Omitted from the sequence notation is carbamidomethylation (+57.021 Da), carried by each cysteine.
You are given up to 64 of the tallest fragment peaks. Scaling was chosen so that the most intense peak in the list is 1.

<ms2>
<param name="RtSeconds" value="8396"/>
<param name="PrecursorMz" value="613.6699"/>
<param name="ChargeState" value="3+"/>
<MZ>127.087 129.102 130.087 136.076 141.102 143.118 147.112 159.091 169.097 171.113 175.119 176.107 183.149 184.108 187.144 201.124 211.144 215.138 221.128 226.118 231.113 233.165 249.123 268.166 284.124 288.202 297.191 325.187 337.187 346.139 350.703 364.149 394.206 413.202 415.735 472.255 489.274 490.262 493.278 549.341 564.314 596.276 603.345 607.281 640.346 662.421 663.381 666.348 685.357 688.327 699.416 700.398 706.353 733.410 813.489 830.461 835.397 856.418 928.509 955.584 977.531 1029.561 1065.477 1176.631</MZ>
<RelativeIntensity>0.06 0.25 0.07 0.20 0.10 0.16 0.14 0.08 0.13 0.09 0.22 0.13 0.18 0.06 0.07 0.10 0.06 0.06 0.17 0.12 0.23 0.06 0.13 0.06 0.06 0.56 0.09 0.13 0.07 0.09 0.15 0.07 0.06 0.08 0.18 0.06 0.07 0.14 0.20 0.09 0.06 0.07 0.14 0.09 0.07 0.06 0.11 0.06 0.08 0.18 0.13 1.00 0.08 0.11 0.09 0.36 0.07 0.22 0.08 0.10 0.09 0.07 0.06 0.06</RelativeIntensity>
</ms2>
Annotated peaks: a2 at 143.118, b2 at 171.113, y1 at 175.119, internal PAG at 226.118, b3 at 268.166, y2 at 288.202, internal PAGV at 325.187, internal APAP at 337.187, internal FTD-H2O at 346.139, y6^2+ at 350.703, internal FTD at 364.149, internal PAPAG at 394.206, internal PISN[+0.9840] at 413.202, y4-H2O at 472.255, y4 at 490.262, internal PAPAGV at 493.278, b7 at 564.314, y5 at 603.345, b8 at 663.381, y6 at 700.398, y7 at 813.489, y8 at 928.509, y9 at 1029.561, y10 at 1176.631
Candidate peptides:
1) VAPAPAGVFTDIPISN[+0.9840]IR: near certain
Modifications: deamidation on N16
Monoisotopic mass: 1837.9938 Da
Explained intensity: 46%
Cleavages seen: 12 of 17
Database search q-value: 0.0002
Source protein: Dihydrolipoyllysine-residue acetyltransferase component of pyruvate dehydrogenase complex, mitochondrial (Dlat, Q8BMF4)
Neutral mass: 1837.988 Da
Order not shown by the fragments: V1-A2, A4-G7, S15-N16

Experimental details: The sample under study is from Mus musculus. Conditions of this sample: genotype: wild type. The proteins had been digested by trypsin. The measurements used Q Exactive Plus as the mass spectrometer and HCD for fragmentation.